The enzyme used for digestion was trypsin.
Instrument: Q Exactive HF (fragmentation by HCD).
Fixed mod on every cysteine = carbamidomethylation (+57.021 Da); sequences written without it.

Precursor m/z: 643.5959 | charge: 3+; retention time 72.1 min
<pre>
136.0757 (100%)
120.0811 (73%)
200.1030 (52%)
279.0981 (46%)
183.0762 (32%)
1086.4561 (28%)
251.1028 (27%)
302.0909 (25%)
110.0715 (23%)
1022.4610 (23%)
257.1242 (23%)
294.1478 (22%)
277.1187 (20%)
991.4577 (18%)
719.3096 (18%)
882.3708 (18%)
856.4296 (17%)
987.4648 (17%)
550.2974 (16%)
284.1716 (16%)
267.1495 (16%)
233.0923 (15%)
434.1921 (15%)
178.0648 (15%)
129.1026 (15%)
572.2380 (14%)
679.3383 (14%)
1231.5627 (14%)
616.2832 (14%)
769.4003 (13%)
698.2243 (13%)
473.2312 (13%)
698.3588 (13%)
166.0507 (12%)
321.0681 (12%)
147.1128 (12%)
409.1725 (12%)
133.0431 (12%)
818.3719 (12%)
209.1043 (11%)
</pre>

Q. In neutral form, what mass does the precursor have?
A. The value is 1927.766 Da, the product of (m/z − 1.00728) and 3.

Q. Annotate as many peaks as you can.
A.
  136.0757 Imm-Y
  279.0981 b2
  251.1028 a2
  110.0715 Imm-H
  856.4296 y7
  987.4648 y8
  284.1716 y2
  267.1495 y2-NH3
  129.1026 y1-H2O
  1231.5627 y10
  616.2832 y10++
  769.4003 y6
  698.2243 b5
  698.3588 y5
  147.1128 y1
  133.0431 Imm-C(cam)

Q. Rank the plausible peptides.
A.
  YDVCCPM[+15.9949]MSAWDLHK, probability 90%
  YDVCCPMM[+15.9949]SAWDLHK, probability 10%
The site of the modification is ambiguous.
Apparently also in the isolation window: AQGFYFYDM[+15.9949]K [z=2] - b2 200.1030, b3 257.1242, y2 294.1478, y3 409.1725, y4 572.2380, y5 719.3096, y6 882.3708, y8 1086.4561